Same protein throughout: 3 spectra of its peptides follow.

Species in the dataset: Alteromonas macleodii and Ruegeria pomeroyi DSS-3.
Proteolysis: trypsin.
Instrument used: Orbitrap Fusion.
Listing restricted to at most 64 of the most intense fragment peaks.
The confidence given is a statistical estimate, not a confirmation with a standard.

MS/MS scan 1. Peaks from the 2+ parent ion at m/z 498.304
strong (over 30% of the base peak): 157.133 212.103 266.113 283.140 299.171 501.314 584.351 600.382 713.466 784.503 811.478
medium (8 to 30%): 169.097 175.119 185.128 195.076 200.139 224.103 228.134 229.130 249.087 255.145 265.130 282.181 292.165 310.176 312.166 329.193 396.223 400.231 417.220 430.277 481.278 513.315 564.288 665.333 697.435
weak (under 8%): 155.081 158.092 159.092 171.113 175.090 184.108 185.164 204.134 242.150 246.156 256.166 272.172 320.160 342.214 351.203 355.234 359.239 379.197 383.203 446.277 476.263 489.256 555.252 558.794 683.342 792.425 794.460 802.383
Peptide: NPAIVAALAR (0.99)
Assignments: 175.119 -> y1; 246.156 -> y2; 359.239 -> y3; 430.277 -> y4; 501.314 -> y5; 600.382 -> y6; 713.466 -> y7; 784.503 -> y8; 212.103 -> b2; 283.140 -> b3; 396.223 -> b4; 158.092 -> y1-NH3; 229.130 -> y2-NH3; 342.214 -> y3-NH3; 195.076 -> b2-NH3; 265.130 -> b3-H2O; 266.113 -> b3-NH3; 379.197 -> b4-NH3; 184.108 -> a2; 255.145 -> a3; 169.097 -> internal-PA; 171.113 -> internal-VA; 242.150 -> internal-VAA; 256.166 -> internal-AAL; 282.181 -> internal-PAI; 355.234 -> internal-AIVA
Probable second peptide in the scan: ALNIALAGPR (2+, m/z 498.30): 185.128 -> b2; 272.172 -> y2; 299.171 -> b3; 329.193 -> y3; 400.231 -> y4; 513.315 -> y5; 584.351 -> y6; 697.435 -> y7; 811.478 -> y8

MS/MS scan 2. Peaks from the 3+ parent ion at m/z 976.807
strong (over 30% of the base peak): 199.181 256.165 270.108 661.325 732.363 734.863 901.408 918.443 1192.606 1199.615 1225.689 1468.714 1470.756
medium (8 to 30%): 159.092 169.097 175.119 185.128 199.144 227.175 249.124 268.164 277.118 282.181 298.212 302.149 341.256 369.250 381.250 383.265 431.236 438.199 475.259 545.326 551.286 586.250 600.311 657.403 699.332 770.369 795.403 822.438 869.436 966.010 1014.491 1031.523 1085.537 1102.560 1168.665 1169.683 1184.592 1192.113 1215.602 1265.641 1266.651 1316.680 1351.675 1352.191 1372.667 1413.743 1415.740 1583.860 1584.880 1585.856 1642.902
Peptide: IAMPSAGGSELAVFEPGDPALWAGEAQTR (0.99)
Assignments: 175.119 -> y1; 475.259 -> y4; 661.325 -> y6; 732.363 -> y7; 918.443 -> y8; 1031.523 -> y9; 1102.560 -> y10; 1199.615 -> y11; 600.311 -> y11²⁺; 1468.714 -> y14; 734.863 -> y14²⁺; 185.128 -> b2; 901.408 -> b10; 1014.491 -> b11; 1085.537 -> b12; 1184.592 -> b13; 169.097 -> internal-PA; 249.124 -> internal-FE-CO; 270.108 -> internal-PGD; 277.118 -> internal-FE; 282.181 -> internal-PAL; 438.199 -> internal-PGDPA; 159.092 -> immonium W
Probable second peptide in the scan: VVGILGGMGPEATILLQQR (2+, m/z 976.55): 199.144 -> b2; 256.165 -> b3; 369.250 -> b4; 431.236 -> y3; 657.403 -> y5; 1168.665 -> y10; 1225.689 -> y11; 1413.743 -> y13; 1583.860 -> y15

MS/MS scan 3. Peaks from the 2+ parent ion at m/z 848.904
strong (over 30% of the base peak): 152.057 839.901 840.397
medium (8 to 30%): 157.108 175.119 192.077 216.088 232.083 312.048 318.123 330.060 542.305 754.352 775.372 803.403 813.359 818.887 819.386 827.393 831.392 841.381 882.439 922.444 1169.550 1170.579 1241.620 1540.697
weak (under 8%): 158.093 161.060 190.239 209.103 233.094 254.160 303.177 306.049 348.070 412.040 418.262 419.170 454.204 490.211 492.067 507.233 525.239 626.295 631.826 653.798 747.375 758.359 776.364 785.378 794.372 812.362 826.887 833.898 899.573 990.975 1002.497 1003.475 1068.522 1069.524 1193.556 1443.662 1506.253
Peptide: RPYSAAEAGVTSATC(cam)R (0.99)
Assignments: 175.119 -> y1; 507.233 -> y4; 794.372 -> y7; 922.444 -> y9; 1193.556 -> y12; 1443.662 -> y14; 1540.697 -> y15; 254.160 -> b2; 775.372 -> b7; 1002.497 -> b10; 157.108 -> y1-H2O; 158.093 -> y1-NH3; 318.123 -> y2-NH3; 419.170 -> y3-NH3; 490.211 -> y4-NH3; 776.364 -> y7-H2O; 747.375 -> a7; 839.901 -> p-H2O²⁺; 840.397 -> p-NH3²⁺
Probable second peptide in the scan: GTTGHATWPGGEPQAAR (2+, m/z 847.40): 454.204 -> b5; 525.239 -> b6; 542.305 -> y5; 812.362 -> b8; 882.439 -> y9; 1068.522 -> y10

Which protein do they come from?
Thiol:disulfide interchange protein DsbD N-terminal domain-containing protein (SPO0295, Q5LX85, Ruegeria pomeroyi).

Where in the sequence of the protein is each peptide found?
NPAIVAALAR (159-168), RPYSAAEAGVTSATCR (169-184), IAMPSAGGSELAVFEPGDPALWAGEAQTR (198-226).

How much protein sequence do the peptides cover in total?
55 of 272 amino acid residues (20%).